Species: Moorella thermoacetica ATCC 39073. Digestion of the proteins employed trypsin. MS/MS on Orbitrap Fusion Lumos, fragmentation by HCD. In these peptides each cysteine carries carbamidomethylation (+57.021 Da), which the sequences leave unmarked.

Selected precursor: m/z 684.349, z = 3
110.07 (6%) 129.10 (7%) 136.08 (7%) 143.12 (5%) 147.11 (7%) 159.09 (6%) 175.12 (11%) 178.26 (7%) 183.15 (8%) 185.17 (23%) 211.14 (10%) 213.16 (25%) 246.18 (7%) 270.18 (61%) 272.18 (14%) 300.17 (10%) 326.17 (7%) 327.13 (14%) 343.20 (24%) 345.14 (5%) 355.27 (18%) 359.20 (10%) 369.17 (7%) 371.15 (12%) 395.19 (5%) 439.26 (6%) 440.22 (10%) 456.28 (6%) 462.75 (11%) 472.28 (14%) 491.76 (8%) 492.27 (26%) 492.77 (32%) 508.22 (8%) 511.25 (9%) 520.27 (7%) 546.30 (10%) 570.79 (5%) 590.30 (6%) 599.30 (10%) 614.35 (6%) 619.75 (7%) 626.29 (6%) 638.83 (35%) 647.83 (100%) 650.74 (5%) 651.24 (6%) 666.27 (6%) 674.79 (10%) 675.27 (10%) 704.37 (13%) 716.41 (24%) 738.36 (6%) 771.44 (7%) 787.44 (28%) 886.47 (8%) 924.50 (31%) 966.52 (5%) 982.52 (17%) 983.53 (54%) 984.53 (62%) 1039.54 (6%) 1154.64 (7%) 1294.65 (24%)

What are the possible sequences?
GDATLWIPGTDHAGIATQAR - firm

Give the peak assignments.
110.07 is imm(H), 159.09 is imm(W), 175.12 is y1, 327.13 is b4-H2O, 343.20 is GIAT internal, 345.14 is b4, 371.15 is PGTD internal, 440.22 is b5-H2O, 462.75 is y9++, 508.22 is PGTDH internal, 520.27 is y10++, 546.30 is y5, 570.79 is y11++, 599.30 is y12++, 626.29 is b6-H2O, 638.83 is y13-H2O++, 647.83 is y13++, 704.37 is y14++, 716.41 is y7, 787.44 is y8, 924.50 is y9, 1294.65 is y13
Probable second peptide in the scan: VLGLPDGVAAPEVK [z=2] - 147.11 is y1, 213.16 is b2, 246.18 is y2, 270.18 is b3, 472.28 is y4, 614.35 is y6, 982.52 is y10